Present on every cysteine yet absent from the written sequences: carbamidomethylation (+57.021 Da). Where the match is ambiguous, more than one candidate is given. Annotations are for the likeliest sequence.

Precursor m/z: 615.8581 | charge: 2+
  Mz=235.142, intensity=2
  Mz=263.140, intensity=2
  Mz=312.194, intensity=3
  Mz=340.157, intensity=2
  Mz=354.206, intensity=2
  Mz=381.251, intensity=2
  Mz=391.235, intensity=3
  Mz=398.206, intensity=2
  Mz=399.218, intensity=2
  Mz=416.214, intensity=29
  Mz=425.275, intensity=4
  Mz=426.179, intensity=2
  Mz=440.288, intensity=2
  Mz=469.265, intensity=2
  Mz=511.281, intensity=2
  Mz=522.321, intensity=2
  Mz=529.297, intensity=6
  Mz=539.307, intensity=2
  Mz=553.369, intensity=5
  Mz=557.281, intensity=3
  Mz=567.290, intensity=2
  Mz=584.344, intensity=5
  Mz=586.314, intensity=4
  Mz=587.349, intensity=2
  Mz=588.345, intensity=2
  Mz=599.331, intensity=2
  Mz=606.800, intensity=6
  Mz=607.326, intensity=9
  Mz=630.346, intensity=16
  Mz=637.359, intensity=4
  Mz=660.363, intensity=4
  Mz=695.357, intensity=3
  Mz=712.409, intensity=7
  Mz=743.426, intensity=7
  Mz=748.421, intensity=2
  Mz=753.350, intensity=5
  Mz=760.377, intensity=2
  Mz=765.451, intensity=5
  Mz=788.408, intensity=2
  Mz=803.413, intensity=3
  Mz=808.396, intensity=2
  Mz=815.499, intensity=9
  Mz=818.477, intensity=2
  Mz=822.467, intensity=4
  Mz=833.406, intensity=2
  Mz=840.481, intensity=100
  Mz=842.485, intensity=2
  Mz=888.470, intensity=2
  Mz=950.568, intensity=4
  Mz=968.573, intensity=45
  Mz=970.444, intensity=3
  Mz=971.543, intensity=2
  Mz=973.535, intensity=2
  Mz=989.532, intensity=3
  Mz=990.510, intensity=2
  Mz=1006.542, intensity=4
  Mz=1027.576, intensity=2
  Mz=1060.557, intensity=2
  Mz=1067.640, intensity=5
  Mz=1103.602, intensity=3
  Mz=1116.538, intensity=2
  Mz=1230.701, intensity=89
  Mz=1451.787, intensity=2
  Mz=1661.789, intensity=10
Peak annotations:
- a2, 235.142
- b2, 263.140
- internal-PIT, 312.194
- b3, 391.235
- y4-H2O, 398.206
- y4, 416.214
- internal-PITL, 425.275
- internal-KPIT, 440.288
- y5-H2O, 511.281
- y5, 529.297
- b5-NH3, 584.344
- y6, 630.346
- internal-PITLPD, 637.359
- y7, 743.426
- b7, 815.499
- y8-H2O, 822.467
- y8, 840.481
- y9-H2O, 950.568
- y9, 968.573
- b9, 1027.576
- y10, 1067.640
- prec, 1230.701
Peptide call: YVKPITLPDGK (very high)
Monoisotopic mass: 1229.7020 Da
Source protein: Double zinc ribbon and ankyrin repeat-containing protein 1 (Dzank1, Q8C008)
Protein's organism: Mus musculus
Observed mass: 1229.702 Da
Order not fixed by the main ion series: P8-D9, G10-K11

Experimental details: The origin of the sample is Mus musculus. Recorded for this sample: extract: BONCAT-labelled protein enrichment (DBCO beads). Digestion protease: trypsin. The mass spectrometer used for acquisition was timsTOF Pro.